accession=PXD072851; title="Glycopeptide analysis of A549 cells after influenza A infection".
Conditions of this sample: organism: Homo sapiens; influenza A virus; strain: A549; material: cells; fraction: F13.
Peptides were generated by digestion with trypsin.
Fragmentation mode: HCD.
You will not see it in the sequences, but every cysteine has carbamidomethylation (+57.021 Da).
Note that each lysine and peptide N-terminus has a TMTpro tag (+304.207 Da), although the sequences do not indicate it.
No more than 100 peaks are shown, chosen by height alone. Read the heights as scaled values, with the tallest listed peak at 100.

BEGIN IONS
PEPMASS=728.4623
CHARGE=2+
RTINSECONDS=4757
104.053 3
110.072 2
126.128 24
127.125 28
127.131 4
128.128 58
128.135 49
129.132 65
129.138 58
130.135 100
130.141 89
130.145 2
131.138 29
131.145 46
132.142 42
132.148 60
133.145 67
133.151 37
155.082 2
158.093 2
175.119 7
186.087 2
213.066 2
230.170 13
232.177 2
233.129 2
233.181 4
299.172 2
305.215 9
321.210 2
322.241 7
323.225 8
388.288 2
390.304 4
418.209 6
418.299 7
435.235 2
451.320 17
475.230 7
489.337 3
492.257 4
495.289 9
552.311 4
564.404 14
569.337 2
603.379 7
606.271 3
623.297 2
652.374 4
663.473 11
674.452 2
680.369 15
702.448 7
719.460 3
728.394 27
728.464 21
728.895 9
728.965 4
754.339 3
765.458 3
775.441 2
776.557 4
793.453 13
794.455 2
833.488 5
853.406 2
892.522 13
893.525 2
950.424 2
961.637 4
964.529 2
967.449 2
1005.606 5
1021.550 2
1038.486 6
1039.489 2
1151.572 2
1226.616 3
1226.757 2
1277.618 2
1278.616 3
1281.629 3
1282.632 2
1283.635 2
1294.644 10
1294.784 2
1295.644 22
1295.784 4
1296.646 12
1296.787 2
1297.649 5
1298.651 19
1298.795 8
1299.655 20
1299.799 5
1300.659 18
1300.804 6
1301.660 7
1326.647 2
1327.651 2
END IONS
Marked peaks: 451.320 y1 +K; 564.404 y2 +L; 663.473 y3 +V; 776.557 y4 +I; 961.637 y6 +GQ; 495.289 b1 +W(kyn); 552.311 b2 +G; 680.369 b3 +Q; 793.453 b4 +I; 892.522 b5 +V; 1005.606 b6 +L; 775.441 b4-H2O; 652.374 a3; 765.458 a4; 719.460 precursor-H2O^2+; 728.464 precursor^2+; 299.172 internal GQI; 305.215 intact tag; 126.128 reporter; 127.125 reporter; 127.131 reporter; 128.128 reporter; 128.135 reporter; 129.132 reporter; 129.138 reporter; 130.135 reporter; 130.141 reporter; 130.145 reporter; 131.138 reporter; 131.145 reporter; 132.142 reporter; 132.148 reporter; 133.145 reporter; 133.151 reporter; 728.965 precursor^2+ isotope; 794.455 b4 isotope; 893.525 b5 isotope
Plausible peptides: {"W(kyn)GQIVLK": "90%"}
Modifications: oxidation to kynurenine on W1; Molecular formula: C56[13C]14H116N12[15N]4O16; Mass error: -0.4 ppm; Bond coverage: 6 of 6; Protein: Aminopeptidase B (RNPEP, Q9H4A4); Residues: 575-581; Precursor neutral mass: 1454.910 Da; Residues whose order the peaks leave open: none